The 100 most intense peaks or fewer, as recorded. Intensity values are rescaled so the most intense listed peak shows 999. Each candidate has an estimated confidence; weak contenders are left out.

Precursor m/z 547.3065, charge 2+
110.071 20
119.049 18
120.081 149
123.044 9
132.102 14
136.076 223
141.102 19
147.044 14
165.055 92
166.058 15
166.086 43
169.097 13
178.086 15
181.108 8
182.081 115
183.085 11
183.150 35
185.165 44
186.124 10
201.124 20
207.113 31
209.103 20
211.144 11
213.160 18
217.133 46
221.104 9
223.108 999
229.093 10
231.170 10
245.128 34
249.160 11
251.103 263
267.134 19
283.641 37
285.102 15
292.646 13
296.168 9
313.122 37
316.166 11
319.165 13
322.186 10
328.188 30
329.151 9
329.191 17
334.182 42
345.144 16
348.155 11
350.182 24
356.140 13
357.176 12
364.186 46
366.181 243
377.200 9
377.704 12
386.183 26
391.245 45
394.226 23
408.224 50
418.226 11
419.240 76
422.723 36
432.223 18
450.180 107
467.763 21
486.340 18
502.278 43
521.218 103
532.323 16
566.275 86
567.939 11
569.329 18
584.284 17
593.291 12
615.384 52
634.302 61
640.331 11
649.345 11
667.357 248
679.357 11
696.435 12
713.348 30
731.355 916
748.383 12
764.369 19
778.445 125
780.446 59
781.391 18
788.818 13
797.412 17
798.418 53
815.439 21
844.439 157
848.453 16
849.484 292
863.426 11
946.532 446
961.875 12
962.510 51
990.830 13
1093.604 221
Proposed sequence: FPAYERVVL
Certainty: 0.99
Theoretical neutral mass: 1092.5968 Da; Bonds covered: 8 of 8; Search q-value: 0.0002; Source protein: Tight junction protein 1 (TJP1, Q07157); Location: 630-638; Organism: Homo sapiens; Measured neutral mass: 1092.598 Da; Order not fixed by the main ion series: none
Matched peaks:
| m/z | ion |
|---|---|
| 120.081 | imm(F) |
| 132.102 | y1 |
| 136.076 | imm(Y) |
| 213.160 | y2-H2O |
| 217.133 | a2 |
| 231.170 | y2 |
| 245.128 | b2 |
| 316.166 | b3 |
| 432.223 | b7^2 |
| 486.340 | y4 |
| 615.384 | y5 |
| 764.369 | b6 |
| 778.445 | y6 |
| 849.484 | y7 |
| 946.532 | y8 |
| 962.510 | b8 |
| 1093.604 | precursor |
Probable co-eluting peptide: SYLPLAHM(+15.99)F (2+), giving y1 166.086, b2 251.103, y2 313.122, b3 364.186, y3 450.180, y4 521.218, y5 634.302, y6 731.355, y7 844.439

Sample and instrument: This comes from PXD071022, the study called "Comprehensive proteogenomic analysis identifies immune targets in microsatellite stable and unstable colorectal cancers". The sample comes from Homo sapiens. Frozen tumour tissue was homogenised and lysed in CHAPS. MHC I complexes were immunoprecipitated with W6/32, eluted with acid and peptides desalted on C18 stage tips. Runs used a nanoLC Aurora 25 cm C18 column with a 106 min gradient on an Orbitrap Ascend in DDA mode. Sample details: material: primary tumor tissue (large intestine); clinical group: colorectal adenocarcinoma; extract: HLA class I peptides (W6/32 immunoprecipitation). No protease was used to prepare these peptides. Acquisition was done on Orbitrap Ascend.